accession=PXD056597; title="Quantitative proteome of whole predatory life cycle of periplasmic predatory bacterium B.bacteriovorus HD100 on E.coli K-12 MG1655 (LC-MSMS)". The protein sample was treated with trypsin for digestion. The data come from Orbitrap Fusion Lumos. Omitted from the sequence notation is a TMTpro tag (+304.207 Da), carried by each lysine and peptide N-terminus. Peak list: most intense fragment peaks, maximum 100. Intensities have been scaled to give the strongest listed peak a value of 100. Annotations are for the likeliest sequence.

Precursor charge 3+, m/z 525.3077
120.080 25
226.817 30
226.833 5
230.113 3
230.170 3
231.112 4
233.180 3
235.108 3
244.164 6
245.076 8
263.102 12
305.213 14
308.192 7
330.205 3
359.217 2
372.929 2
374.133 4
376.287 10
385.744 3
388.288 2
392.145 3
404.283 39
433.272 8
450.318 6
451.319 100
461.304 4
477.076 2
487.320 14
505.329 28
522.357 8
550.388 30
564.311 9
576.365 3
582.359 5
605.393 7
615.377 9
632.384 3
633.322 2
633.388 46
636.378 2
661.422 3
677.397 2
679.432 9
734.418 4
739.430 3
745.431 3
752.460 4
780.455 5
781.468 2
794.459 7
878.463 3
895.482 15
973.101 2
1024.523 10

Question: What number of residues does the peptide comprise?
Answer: It has 8 residues.

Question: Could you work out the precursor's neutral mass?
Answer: Mass (neutral) 1572.901 Da, computed as (m/z − 1.00728) × 3.

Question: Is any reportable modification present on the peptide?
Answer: No, none.

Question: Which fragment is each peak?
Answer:
- y1, 451.319
- y2, 550.388
- y3, 679.432
- y4, 794.459
- b1, 404.283
- b2, 505.329
- b3, 633.388
- b4, 780.455
- b5, 895.482
- b6, 1024.523
- y3-H2O, 661.422
- b2-H2O, 487.320
- b3-H2O, 615.377
- b5-NH3, 878.463
- a1, 376.287
- a3, 605.393
- a4, 752.460
- internal-TQ, 230.113
- internal-FD-CO, 235.108
- internal-DE, 245.076
- internal-FD, 263.102
- internal-FDE-H2O, 374.133
- internal-FDE, 392.145
- immonium F, 120.080
- intact tag, 305.213

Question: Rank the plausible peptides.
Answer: VTQFDEVK (99%)

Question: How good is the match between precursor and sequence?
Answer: The theoretical value, m/z 525.3076, yields a relative error of +0.3 ppm.

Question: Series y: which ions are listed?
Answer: y1, y2, y3 and y4.

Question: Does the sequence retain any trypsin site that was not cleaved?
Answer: Zero.

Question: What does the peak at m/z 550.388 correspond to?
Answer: Assignment for m/z 550.388: y2, i.e. the last 2 residues (VK), charge 1+.